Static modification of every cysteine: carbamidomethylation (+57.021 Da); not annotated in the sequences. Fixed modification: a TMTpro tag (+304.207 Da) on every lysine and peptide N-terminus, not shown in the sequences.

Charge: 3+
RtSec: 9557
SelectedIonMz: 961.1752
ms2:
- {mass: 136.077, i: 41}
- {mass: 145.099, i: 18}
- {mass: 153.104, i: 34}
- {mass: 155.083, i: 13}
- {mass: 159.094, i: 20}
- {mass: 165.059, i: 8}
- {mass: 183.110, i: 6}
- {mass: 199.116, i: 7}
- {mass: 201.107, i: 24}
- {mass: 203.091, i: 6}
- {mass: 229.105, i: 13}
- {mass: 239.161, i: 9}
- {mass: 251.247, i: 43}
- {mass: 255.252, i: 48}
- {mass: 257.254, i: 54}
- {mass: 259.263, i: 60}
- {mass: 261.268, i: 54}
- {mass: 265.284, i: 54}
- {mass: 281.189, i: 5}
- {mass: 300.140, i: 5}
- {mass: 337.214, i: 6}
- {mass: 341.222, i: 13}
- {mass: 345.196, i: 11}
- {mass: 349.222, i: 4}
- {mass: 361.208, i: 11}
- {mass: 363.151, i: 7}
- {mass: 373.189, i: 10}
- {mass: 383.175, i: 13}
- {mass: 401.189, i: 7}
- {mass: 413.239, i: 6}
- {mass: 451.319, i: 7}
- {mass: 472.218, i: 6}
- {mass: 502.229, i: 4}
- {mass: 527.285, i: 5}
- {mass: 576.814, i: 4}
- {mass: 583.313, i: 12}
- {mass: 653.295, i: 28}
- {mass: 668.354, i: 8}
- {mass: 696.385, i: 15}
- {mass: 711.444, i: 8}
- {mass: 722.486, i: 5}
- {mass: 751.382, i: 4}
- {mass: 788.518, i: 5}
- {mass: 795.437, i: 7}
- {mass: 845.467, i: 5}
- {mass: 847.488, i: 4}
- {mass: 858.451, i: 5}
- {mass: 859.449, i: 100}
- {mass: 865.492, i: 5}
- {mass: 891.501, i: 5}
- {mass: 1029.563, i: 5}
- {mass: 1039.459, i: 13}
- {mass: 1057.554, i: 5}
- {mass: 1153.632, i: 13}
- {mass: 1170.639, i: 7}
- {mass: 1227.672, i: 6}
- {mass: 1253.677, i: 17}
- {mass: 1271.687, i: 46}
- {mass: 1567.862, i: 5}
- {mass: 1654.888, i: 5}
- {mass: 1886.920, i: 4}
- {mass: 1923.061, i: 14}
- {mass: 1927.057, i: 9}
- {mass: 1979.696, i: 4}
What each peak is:
451.319  y1
711.444  y3
859.449  y13++
865.492  b6
847.488  b6-H2O
159.094  W immonium
Match: LSATSTWLEDEGFGATTVM[Oxidation]LK
How sure: 0.60
Next best: another sequence or form (prob. 0.40)
Observed mass: 2880.504 Da

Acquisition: The material is from Cricetulus griseus. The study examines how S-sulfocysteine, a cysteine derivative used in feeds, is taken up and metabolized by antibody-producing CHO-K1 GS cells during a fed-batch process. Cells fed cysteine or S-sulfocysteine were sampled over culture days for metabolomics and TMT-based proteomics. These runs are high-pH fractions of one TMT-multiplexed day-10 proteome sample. Recorded for this sample: run type: fraction series; strain: CHO-K1 GS; material: cells; extract: tryptic peptides, high pH reversed-phase fraction; fraction: fraction 3. Digest: trypsin. Note that the instrument was timsTOF Pro.